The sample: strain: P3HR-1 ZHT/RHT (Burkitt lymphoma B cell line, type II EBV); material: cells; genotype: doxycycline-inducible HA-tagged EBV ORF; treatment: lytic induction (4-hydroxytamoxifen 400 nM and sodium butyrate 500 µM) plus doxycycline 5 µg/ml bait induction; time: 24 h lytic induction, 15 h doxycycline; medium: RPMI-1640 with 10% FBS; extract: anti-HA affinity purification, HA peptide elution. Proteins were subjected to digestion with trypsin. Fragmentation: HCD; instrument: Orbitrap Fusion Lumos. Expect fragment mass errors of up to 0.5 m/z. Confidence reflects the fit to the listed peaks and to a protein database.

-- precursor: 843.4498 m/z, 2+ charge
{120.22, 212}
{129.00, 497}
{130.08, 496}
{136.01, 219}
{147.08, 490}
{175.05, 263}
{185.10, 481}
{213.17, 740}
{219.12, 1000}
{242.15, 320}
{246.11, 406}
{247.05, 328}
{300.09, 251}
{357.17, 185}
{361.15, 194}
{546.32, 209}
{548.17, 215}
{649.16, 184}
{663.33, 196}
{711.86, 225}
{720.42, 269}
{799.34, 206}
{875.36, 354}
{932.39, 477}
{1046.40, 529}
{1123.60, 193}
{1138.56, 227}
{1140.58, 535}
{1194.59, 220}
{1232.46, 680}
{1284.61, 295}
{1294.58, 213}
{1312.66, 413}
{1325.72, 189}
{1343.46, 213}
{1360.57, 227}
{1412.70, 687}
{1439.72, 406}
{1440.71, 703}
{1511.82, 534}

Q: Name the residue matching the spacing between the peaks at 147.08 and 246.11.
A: With a residue mass of 99.07, valine (V) matches the gap of 99.03.

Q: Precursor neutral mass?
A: Neutral mass = 2 × (m/z − 1.00728) = 1684.885 Da.

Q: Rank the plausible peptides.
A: {"FVNGQPRPLESSQVK": "high"}

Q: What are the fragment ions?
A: [(129.00, "y1-H2O"), (147.08, "y1"), (219.12, "a2"), (246.11, "y2"), (357.17, "y3-NH3"), (361.15, "b3"), (546.32, "b5"), (548.17, "y5"), (663.33, "y12++"), (720.42, "y13++"), (799.34, "b7"), (1123.60, "y10-NH3"), (1138.56, "b10"), (1140.58, "y10"), (1284.61, "a12"), (1294.58, "b12-H2O"), (1312.66, "b12"), (1325.72, "y12"), (1439.72, "y13"), (1440.71, "b13")]

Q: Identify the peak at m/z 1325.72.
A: The identity of the m/z 1325.72 peak is y12: the last 12 residues (GQPRPLESSQVK), charge 1+.

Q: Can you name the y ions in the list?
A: y1, y2, y5, y10, y12 and y13.

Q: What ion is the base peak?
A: That's a2 at m/z 219.12, in other words the first 2 residues (FV), charge 1+, minus CO.